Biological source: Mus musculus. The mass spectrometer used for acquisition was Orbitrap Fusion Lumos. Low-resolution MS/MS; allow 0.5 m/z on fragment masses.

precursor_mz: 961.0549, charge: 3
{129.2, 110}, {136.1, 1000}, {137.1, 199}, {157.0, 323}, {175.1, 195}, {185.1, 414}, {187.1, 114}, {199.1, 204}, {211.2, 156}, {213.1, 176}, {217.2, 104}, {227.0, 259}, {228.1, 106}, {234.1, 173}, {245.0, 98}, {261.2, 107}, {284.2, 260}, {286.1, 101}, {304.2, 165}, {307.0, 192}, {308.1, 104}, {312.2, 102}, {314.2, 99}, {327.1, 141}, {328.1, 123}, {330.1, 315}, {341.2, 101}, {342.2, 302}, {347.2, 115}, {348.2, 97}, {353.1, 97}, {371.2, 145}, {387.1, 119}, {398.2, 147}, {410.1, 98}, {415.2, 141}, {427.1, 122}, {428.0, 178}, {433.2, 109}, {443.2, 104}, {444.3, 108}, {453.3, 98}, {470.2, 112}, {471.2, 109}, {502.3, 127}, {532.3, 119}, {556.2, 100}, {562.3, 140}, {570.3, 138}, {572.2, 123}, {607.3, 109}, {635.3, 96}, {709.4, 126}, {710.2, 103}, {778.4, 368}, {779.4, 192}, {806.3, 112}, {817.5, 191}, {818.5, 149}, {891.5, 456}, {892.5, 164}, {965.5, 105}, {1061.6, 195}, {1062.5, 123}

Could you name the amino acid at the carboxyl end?
Arginine (R).

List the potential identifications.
{"ALVADEPEDLDT[Phospho]EDEGLIS[Phospho]FEEER": "99%"}

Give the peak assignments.
mz,ion
157.0,a2 or y1-H2O
175.1,y1
185.1,b2
217.2,y3 2+
284.2,b3
286.1,y2-H2O
304.2,y2
415.2,y3-H2O
433.2,y3
470.2,b5
562.3,y4
709.4,y5
778.4,y6-H3PO4
779.4,y6-H3PO4 iso1
891.5,y7-H3PO4
892.5,y7-H3PO4 iso1
1061.6,y9-H3PO4
1062.5,y9-H3PO4 iso1

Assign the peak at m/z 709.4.
For m/z 709.4, the assignment is y5: the last 5 residues (FEEER), charge 1+.

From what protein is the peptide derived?
ATP-binding cassette sub-family A member 2 (Abca2, P41234), residues 2400 to 2423.

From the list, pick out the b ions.
b2, b3 and b5.